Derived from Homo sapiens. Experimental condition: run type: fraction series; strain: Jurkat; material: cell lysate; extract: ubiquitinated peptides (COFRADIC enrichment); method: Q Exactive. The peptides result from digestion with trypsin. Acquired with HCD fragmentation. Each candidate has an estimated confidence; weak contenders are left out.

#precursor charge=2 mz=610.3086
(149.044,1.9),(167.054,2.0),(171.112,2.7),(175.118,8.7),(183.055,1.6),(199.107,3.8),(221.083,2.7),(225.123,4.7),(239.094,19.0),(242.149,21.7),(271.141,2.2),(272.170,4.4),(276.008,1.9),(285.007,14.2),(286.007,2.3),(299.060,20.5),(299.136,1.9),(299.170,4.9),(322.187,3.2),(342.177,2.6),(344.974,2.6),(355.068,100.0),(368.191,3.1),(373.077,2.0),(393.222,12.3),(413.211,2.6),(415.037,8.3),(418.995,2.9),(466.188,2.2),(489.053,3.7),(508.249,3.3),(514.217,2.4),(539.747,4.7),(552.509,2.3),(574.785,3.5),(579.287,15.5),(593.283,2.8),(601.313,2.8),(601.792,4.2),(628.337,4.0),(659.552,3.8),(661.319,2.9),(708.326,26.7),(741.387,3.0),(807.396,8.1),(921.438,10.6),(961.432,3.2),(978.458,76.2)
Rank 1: (ac)-AKGNVEADAFR
Estimated confidence: fairly confident
Theoretical neutral mass: 1218.5993 Da | Cleavages seen: 9 of 10 | From protein: F-box only protein 22 (FBXO22, Q8NEZ5) | Precursor neutral mass: 1218.603 Da | Residues the ladder does not order: A1-K2
Assignments: 978.458 -> y9, 708.326 -> y6, 242.149 -> b2, 579.287 -> y5, 393.222 -> y3, 921.438 -> y8, 175.118 -> y1, 807.396 -> y7, 299.170 -> b3, 225.123 -> b2-NH3, 601.792 -> precursor-NH3²⁺, 508.249 -> y4, 322.187 -> y2, 961.432 -> y9-NH3, 413.211 -> b4, 271.141 -> internal GNV